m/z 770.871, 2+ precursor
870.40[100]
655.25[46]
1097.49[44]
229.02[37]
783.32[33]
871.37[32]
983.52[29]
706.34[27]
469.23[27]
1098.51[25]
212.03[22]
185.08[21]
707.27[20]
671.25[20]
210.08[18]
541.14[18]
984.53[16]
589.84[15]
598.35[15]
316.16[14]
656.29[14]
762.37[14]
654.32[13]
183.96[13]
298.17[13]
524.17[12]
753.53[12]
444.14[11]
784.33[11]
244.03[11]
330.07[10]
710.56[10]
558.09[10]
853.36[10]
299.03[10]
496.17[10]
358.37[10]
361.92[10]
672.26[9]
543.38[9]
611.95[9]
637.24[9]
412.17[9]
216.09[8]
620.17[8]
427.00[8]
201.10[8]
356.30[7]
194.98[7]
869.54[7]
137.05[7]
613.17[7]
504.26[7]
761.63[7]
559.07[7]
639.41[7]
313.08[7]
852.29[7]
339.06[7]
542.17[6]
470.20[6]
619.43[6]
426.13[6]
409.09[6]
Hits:
1) NNSQNLSQGEGNIR[+10.0083]: 0.99
Modifications: a heavy SILAC label on R14 | Elemental formula: C53[13C]6H99N19[15N]4O25 | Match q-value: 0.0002 | Protein: DNA replication licensing factor MCM4 (MCM4, P30665) | Residues: 50-63 | Organism: Saccharomyces cerevisiae | Measured neutral mass: 1539.727 Da | Stretches of unproven order: none
Ion assignments: 185.08 y1, 201.10 a2, 212.03 b2-NH3, 229.02 b2, 298.17 y2, 316.16 b3, 412.17 y3, 426.13 b4-H2O, 444.14 b4, 469.23 y4, 470.20 y4 isotope, 541.14 b5-NH3, 542.17 b5-NH3 isotope, 558.09 b5, 598.35 y5, 637.24 y6-H2O, 654.32 b6-NH3, 655.25 y6, 656.29 y6 isotope, 671.25 b6, 672.26 b6 isotope, 783.32 y7, 784.33 y7 isotope, 852.29 y8-H2O, 853.36 y8-NH3, 870.40 y8, 871.37 y8 isotope, 983.52 y9, 984.53 y9 isotope, 1097.49 y10, 1098.51 y10 isotope

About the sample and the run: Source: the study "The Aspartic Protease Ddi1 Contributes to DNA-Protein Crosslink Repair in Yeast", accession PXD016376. The sample is from Saccharomyces cerevisiae. Sample conditions: material: chromatin fraction. Protein digestion was performed with trypsin. Acquired on Orbitrap Fusion with HCD. Low-resolution MS/MS; allow 0.5 m/z on fragment masses.